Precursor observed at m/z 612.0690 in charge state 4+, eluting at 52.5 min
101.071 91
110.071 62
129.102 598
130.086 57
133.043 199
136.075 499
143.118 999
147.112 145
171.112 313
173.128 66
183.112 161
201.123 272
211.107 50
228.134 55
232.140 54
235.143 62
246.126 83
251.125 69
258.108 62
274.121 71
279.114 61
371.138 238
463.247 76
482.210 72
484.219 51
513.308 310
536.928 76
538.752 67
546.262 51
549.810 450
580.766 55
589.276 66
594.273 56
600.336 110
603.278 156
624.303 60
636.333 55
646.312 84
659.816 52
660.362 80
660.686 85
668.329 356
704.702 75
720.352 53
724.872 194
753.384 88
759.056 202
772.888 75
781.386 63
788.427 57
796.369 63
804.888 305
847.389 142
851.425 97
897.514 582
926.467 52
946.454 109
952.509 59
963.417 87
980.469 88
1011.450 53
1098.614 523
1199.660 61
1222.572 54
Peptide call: AVYDQKDQANLTPEQNKLLEK [90%]
Molecular formula: C106H173N29O37 | Error: -3.2 ppm | Matched intensity: 42% | Bond coverage: 5 of 20 | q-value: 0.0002 | Precursor neutral mass: 2444.247 Da | Order taken from the database: A1-V2, D4-L11, P13-E20
Annotated peaks:
a2	143.118
y1-H2O	129.102
y9	1098.614
immonium Y	136.075
y9++	549.810
b2	171.112
y19+++	759.056
y1	147.112
y10++	600.336
immonium Q	101.071
y18+++	704.702
y10	1199.660
y1-NH3	130.086
Probably mixed in: EVC[+57.0215]LLNQENIM[+15.9949]DSKK (3+), giving y5 624.303, y7 851.425, y8 980.469, y10 1222.572

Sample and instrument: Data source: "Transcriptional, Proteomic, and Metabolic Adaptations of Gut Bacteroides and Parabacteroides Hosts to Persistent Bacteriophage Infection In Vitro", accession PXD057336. Proteolytic enzyme: trypsin. Instrument = Orbitrap Exploris 480; fragmentation = HCD.